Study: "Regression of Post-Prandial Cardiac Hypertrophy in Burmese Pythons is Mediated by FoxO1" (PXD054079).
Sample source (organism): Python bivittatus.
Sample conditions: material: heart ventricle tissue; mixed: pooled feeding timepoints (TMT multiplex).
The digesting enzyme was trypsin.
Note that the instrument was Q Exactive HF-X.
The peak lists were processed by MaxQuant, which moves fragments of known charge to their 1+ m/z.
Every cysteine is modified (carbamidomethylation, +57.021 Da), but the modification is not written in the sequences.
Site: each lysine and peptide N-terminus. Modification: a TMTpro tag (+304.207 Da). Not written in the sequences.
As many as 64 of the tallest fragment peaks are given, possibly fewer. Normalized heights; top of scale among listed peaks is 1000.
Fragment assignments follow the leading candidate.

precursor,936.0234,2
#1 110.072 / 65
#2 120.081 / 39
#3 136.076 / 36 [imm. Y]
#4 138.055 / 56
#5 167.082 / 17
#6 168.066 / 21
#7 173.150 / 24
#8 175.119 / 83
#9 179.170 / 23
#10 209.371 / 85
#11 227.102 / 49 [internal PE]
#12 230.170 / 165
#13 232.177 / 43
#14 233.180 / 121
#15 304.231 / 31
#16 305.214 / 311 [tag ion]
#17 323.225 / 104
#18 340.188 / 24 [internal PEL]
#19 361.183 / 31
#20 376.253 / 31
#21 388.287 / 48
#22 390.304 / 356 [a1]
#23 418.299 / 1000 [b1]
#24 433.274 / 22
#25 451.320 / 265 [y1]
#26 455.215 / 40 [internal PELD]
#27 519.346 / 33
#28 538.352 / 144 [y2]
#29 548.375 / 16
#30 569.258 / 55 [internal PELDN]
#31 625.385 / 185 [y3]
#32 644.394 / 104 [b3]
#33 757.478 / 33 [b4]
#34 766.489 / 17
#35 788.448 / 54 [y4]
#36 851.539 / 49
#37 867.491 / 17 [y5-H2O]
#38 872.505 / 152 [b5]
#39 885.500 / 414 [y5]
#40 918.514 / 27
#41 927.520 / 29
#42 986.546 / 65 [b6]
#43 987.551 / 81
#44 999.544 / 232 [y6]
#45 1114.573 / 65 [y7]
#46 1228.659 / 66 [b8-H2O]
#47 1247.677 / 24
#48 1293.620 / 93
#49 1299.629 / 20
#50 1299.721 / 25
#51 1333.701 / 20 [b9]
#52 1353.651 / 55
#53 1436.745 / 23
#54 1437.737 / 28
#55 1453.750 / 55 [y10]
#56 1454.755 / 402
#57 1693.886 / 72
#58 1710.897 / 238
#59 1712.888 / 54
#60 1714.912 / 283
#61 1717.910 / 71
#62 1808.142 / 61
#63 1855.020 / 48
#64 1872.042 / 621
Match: LPELDNPYSSK, probability 0.99
PTMs: only the fixed ones | Elemental formula: C72[13C]14H137N15[15N]4O26 | Error: -0.6 ppm | Share of listed intensity explained: 53% | Bond coverage: 9 of 10 | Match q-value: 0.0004 | Protein's organism: Python bivittatus | Residues whose order the peaks leave open: P2-E3